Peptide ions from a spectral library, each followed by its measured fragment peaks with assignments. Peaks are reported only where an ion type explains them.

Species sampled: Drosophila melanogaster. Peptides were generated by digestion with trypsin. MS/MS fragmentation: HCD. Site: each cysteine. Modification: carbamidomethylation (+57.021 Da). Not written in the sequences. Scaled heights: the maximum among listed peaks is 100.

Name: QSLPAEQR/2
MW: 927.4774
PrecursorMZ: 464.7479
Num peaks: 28
101.072 4 a1
112.088 5 immonium R-NH3
141.103 3 int. PA-CO
158.093 4 y1-NH3
169.098 3 int. PA
175.120 34 y1
188.104 4 a2
198.088 18 b2-H2O
199.072 4 b2-NH3
216.099 9 b2
240.099 3 int. EQ-H2O
258.109 2 int. EQ
286.152 2 y2-NH3
298.141 2 int. PAE
300.660 22 y5^2+
303.179 18 y2
311.173 13 b3-H2O
312.156 2 b3-NH3
329.183 6 b3
426.200 2 int. PAEQ
432.222 7 y3
455.742 12 precursor-H2O^2+
503.259 17 y4
583.285 4 y5-NH3
600.312 100 y5
608.307 2 b6-H2O
713.397 18 y6
800.430 8 y7
Conf.: 0.99

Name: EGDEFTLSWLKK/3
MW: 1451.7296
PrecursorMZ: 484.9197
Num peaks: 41
102.056 30 a1
120.082 62 immonium F
129.103 50 y1-H2O
130.087 15 y1-NH3
147.114 24 y1
159.092 20 immonium W
169.062 36 b2-H2O
173.057 12 int. GD
187.145 50 int. TL-CO
215.140 14 int. TL
217.083 12 int. DE-CO
221.129 18 int. FT-CO
231.114 12 int. FT-H2O
242.187 14 int. LK
245.078 37 int. DE
246.124 9 int. SW-CO
249.124 16 int. FT
257.198 7 y2-H2O
274.120 21 int. SW
275.209 27 y2
277.119 4 int. EF
284.089 28 b3-H2O
302.100 6 b3
331.207 7 y5^2+
369.193 6 int. LSW-H2O
387.205 12 int. LSW
387.749 5 y6^2+
388.293 22 y3
392.148 4 int. DEF
413.132 16 b4-H2O
429.267 4 y7-H2O^2+
438.273 14 y7^2+
511.807 9 y8^2+
567.324 15 y9-H2O^2+
574.373 21 y4
643.397 4 y5-H2O
661.249 5 b6-H2O
661.406 100 y5
774.491 43 y6
875.540 31 y7
1022.610 4 y8
Conf.: 0.99

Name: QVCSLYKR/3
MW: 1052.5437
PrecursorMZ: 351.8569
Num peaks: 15
101.072 15 a1
133.044 41 immonium C(cam)
136.076 52 immonium Y
175.120 67 y1
211.108 10 b2-NH3
303.215 33 y2
333.701 16 y5^2+
345.853 9 precursor-H2O^3+
413.717 38 y6^2+
457.189 22 b4-H2O
466.279 100 y3
570.273 51 b5-H2O
579.365 33 y4
666.397 32 y5
826.434 9 y6
Conf.: 0.99

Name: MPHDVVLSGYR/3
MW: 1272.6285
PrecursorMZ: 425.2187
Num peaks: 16
104.054 20 immonium M
110.072 26 immonium H
136.076 89 immonium Y
158.093 16 y1-NH3
175.120 66 y1
350.147 15 int. PHD
352.163 13 int. HDV
395.205 31 y3
449.218 11 int. PHDV
451.232 11 int. HDVV
481.188 24 b4
482.237 100 y4
548.287 18 int. PHDVV
580.258 37 b5
595.323 53 y5
679.326 22 b6
Conf.: 0.99